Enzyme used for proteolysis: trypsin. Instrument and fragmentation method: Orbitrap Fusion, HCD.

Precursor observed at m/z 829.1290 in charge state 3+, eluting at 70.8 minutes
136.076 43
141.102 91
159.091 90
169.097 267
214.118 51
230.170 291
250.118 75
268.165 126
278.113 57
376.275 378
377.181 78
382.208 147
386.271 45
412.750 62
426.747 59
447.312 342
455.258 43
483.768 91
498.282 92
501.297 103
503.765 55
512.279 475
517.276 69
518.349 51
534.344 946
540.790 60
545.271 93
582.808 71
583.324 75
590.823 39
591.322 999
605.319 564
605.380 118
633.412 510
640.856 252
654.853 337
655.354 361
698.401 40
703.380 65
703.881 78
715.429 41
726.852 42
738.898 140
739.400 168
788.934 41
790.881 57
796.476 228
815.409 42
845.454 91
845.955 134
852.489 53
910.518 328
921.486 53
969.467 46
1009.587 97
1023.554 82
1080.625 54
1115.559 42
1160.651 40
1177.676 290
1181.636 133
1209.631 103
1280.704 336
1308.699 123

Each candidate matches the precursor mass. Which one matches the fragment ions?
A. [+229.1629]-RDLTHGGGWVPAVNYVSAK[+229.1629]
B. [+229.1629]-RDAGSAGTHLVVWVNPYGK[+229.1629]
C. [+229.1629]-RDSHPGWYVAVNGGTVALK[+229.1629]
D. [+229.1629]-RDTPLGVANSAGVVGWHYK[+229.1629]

A

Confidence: 0.99
Annotated peaks: Y immonium = 136.076, PA-CO internal = 141.102, W immonium = 159.091, PA internal = 169.097, VN internal = 214.118, cleaved tag = 230.170, NY-CO internal = 250.118, VPA internal = 268.165, NY internal = 278.113, y1 = 376.275, VNY internal = 377.181, PAVN internal = 382.208, b1 = 386.271, b5^2+ = 426.747, y2 = 447.312, b6^2+ = 455.258, b7^2+ = 483.768, b2 = 501.297, b8-NH3^2+ = 503.765, b8^2+ = 512.279, y3 = 534.344, PAVNY internal = 545.271, b9^2+ = 605.319, y4 = 633.412, b10^2+ = 654.853, b10^2+ isotope = 655.354, b4-NH3 = 698.401, b11^2+ = 703.380, b11^2+ isotope = 703.881, b4 = 715.429, b12^2+ = 738.898, b12^2+ isotope = 739.400, y13^2+ = 788.934, y5 = 796.476, b14^2+ = 845.454, b14^2+ isotope = 845.955, b5 = 852.489, y6 = 910.518, y7 = 1009.587, b8 = 1023.554, y8 = 1080.625, y9-NH3 = 1160.651, y9 = 1177.676, a9 = 1181.636, b9 = 1209.631, a10 = 1280.704, b10 = 1308.699